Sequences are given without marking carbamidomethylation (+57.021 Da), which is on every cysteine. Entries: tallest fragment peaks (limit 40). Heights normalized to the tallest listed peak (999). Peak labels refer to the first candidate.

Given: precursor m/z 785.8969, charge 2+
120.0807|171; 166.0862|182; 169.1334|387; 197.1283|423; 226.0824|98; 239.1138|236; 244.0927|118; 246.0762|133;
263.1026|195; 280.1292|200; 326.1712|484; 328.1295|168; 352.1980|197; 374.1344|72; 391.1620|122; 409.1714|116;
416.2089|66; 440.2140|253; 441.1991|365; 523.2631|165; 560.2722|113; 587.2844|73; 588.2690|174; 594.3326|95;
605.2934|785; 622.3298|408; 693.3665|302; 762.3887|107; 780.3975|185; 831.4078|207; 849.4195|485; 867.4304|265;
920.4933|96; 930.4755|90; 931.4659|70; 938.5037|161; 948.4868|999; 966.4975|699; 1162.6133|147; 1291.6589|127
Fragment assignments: 166.0862 [y1 +F]; 280.1292 [y2 +N]; 409.1714 [y3 +E]; 605.2934 [y5 +PV]; 239.1138 [b2 +TH]; 352.1980 [b3 +I]; 523.2631 [b5 +GN]; 622.3298 [b6 +V]; 693.3665 [b7 +A]; 780.3975 [b8 +S]; 867.4304 [b9 +S]; 966.4975 [b10 +V]; 1162.6133 [b12 +PV]; 1291.6589 [b13 +E]; 263.1026 [y2-NH3]; 391.1620 [y3-H2O]; 587.2844 [y5-H2O]; 588.2690 [y5-NH3]; 762.3887 [b8-H2O]; 849.4195 [b9-H2O]; 948.4868 [b10-H2O]; 594.3326 [a6]; 938.5037 [a10]; 169.1334 [int VP-CO]; 197.1283 [int VP]; 226.0824 [int EN-H2O]; 244.0927 [int EN]; 326.1712 [int PVE]; 440.2140 [int PVEN]; 120.0807 [F immonium]
ID: THIGNVASSVPVENF
Certainty: very strong
Theoretical neutral mass: 1569.7787 Da | Explained intensity: 86% | Backbone bonds with an ion: 11 of 14 | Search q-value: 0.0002 | Species: Homo sapiens | Measured neutral mass: 1569.779 Da

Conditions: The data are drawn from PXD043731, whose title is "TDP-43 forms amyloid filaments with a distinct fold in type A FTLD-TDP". Organism(s): Homo sapiens. The peptides come from proteins digested with chymotrypsin. The peptide ions were fragmented by HCD; the mass spectrometer was Orbitrap Eclipse.